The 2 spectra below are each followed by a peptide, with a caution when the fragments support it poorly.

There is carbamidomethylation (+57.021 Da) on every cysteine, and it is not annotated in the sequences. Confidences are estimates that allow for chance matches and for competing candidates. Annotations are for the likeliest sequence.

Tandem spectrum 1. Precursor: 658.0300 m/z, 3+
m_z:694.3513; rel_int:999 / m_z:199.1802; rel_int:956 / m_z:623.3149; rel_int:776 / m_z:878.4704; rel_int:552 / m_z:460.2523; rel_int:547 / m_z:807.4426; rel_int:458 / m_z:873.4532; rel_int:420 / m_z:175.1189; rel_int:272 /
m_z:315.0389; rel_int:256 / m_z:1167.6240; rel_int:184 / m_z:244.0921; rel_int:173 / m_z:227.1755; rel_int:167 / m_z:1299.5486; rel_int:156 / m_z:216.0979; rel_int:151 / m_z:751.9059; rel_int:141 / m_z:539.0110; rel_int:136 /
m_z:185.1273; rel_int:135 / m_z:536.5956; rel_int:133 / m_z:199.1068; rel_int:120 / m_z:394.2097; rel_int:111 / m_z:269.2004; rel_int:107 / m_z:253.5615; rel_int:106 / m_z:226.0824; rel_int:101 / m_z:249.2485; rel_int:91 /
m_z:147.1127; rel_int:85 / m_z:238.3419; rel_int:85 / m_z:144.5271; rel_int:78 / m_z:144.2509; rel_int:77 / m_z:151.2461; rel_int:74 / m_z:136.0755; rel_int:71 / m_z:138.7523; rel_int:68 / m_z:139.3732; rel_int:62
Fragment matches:
694.3513: y6
199.1802: int. II-CO
623.3149: y5
878.4704: y8
460.2523: y4
807.4426: y7
175.1189: y1
227.1755: int. II
185.1273: int. AI
136.0755: Imm-Y
Peptide call: VLPIIN[Deamidated]EATAAAIAYGLDR - 0.90
Modifications: deamidation on N6; Share of listed intensity explained: 63%; Measured neutral mass: 1971.068 Da

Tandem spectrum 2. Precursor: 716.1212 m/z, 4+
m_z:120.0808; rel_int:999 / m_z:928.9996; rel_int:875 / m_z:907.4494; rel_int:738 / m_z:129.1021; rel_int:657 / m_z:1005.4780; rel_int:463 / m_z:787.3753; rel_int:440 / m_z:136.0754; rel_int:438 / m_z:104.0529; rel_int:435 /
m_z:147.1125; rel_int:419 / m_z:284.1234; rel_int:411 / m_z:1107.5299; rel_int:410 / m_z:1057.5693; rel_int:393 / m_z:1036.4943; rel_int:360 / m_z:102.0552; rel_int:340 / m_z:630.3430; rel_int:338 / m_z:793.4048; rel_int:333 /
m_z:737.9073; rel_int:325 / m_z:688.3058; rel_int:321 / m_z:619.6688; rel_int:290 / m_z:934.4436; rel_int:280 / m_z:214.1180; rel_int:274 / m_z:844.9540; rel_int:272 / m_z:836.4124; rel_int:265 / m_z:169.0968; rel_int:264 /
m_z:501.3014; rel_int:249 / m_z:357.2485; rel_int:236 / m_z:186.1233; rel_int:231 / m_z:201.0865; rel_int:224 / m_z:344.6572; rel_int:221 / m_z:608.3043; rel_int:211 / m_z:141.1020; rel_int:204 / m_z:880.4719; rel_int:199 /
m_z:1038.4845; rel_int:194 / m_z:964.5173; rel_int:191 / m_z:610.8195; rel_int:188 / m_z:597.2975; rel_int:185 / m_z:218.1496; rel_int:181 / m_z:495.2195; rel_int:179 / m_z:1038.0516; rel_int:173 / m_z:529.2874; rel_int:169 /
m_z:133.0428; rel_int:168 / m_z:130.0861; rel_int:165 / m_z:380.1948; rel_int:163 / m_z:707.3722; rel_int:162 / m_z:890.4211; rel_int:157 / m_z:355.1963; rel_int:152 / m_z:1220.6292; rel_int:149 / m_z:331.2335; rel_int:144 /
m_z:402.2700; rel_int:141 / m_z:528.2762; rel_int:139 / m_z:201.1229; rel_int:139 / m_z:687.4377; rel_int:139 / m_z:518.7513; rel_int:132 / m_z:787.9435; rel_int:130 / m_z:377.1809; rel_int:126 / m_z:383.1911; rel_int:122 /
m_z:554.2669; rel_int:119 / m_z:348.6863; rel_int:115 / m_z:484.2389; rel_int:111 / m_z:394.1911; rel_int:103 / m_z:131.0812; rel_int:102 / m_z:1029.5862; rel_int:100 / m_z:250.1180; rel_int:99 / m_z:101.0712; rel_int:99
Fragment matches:
120.0808: Imm-F
928.9996: y18++
129.1021: y1-H2O
1005.4780: b9
787.3753: b7
147.1125: y1
284.1234: int. PAD
102.0552: Imm-E
737.9073: y14++
688.3058: b6
619.6688: y18+++
934.4436: b8
844.9540: y16++
169.0968: int. AP
344.6572: b6++
141.1020: b3-H2O++
880.4719: y17++
964.5173: y19++
218.1496: y2
1038.0516: y20++
133.0428: Imm-C(cam)
130.0861: y1-NH3
331.2335: y3
402.2700: y4
528.2762: b5
201.1229: y2-NH3
687.4377: y7
383.1911: int. PADV
484.2389: int. PADVT
394.1911: b7++
1029.5862: y10
101.0712: Imm-Q
Peptide call: KLGN[Deamidated]NCVFAPADVTSEKDVQTALALAK - 0.50; alternatively KLGNN[Deamidated]CVFAPADVTSEKDVQTALALAK - 0.45
These differ only in where the modification sits.
Measured neutral mass: 2860.456 Da

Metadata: Sample organism: Homo sapiens. Protease used: trypsin. How were the ions fragmented? By HCD.